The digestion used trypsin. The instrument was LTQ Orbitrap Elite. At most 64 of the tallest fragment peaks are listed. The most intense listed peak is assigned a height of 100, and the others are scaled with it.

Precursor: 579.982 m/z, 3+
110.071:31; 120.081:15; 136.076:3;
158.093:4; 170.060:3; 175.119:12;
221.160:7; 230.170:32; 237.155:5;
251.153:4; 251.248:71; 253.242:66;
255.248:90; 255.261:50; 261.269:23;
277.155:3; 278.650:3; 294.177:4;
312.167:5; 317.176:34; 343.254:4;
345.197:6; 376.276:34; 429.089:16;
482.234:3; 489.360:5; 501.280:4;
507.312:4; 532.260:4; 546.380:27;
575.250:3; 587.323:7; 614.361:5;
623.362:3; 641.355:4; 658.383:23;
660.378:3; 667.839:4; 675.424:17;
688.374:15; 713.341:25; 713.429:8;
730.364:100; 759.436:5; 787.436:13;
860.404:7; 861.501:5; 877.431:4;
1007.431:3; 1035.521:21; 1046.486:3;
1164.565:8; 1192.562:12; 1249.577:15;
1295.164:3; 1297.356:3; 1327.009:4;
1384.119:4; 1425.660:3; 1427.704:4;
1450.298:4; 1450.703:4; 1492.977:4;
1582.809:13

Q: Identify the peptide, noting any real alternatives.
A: (+229.16)-DRNDFWEGIK(+229.16)
Estimated confidence: 99%

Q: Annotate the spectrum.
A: 120.08 -> imm F, 230.17 -> whole tag, 251.15 -> b2++, 345.20 -> b1, 376.28 -> y1, 489.36 -> y2, 532.26 -> b6++, 546.38 -> y3, 675.42 -> y4, 688.37 -> y9-H2O++, 713.34 -> b4-NH3, 730.36 -> b4, 860.40 -> b5-NH3, 861.50 -> y5, 877.43 -> b5, 1046.49 -> b6-NH3, 1164.57 -> a7, 1192.56 -> b7, 1249.58 -> b8
Further peaks fit a co-eluting peptide: (+229.16)-LDETVHVVIATPGR, charge 3, m/z 579.34; its peaks: 175.12 -> y1, 501.28 -> y5, 587.32 -> b3, 614.36 -> y6, 713.43 -> y7, 787.44 -> b5